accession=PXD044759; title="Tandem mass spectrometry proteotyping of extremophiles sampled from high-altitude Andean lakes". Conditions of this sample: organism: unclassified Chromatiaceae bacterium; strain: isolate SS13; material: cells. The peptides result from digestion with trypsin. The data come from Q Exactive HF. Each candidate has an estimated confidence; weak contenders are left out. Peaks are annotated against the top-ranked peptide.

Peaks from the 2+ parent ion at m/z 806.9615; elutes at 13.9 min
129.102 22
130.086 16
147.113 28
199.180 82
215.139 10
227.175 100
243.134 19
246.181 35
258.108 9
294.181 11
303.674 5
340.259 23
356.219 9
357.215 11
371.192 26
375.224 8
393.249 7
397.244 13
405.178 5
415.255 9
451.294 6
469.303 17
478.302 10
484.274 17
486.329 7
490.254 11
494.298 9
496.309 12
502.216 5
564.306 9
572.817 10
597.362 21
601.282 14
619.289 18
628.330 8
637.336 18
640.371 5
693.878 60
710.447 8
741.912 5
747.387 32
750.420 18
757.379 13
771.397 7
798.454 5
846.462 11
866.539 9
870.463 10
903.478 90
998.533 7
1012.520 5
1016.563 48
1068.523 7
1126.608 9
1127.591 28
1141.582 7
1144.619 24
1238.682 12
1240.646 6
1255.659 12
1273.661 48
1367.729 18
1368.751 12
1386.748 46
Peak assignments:
| m/z | ion |
|---|---|
| 129.102 | y1-H2O+ |
| 130.086 | y1-NH3+ |
| 147.113 | y1+ |
| 199.180 | a2+ |
| 215.139 | internal IE-CO |
| 227.175 | b2+ |
| 243.134 | internal IE |
| 246.181 | y2+ |
| 258.108 | internal EQ |
| 340.259 | b3+ |
| 356.219 | internal IIE |
| 357.215 | y3-H2O+ |
| 371.192 | internal IEQ |
| 375.224 | y3+ |
| 451.294 | b4-H2O+ |
| 469.303 | b4+ |
| 484.274 | internal IIEQ |
| 490.254 | y4+ |
| 502.216 | internal KEDE |
| 564.306 | y10-NH3++ |
| 572.817 | y10++ |
| 597.362 | b5+ |
| 601.282 | y5-H2O+ |
| 619.289 | y5+ |
| 628.330 | y11-H2O++ |
| 637.336 | y11++ |
| 693.878 | y12++ |
| 710.447 | b6+ |
| 741.912 | y13-NH3++ |
| 747.387 | y6+ |
| 750.420 | y13++ |
| 798.454 | parent-NH3++ |
| 846.462 | y7+ |
| 866.539 | b8+ |
| 903.478 | y8+ |
| 1016.563 | y9+ |
| 1126.608 | y10-H2O+ |
| 1127.591 | y10-NH3+ |
| 1144.619 | y10+ |
| 1255.659 | y11-H2O+ |
| 1273.661 | y11+ |
| 1367.729 | b12+ |
| 1368.751 | y12-H2O+ |
| 1386.748 | y12+ |
Candidate sequences:
1. IIIEQLGVKEDEVK | almost certain
Modifications: none; Formula: C72H125N17O24; Calculated monoisotopic mass: 1611.9083 Da; Precursor error: +0.1 ppm; Bonds covered: 13 of 13; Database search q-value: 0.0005; Precursor neutral mass: 1611.908 Da; Order not fixed by the main ion series: none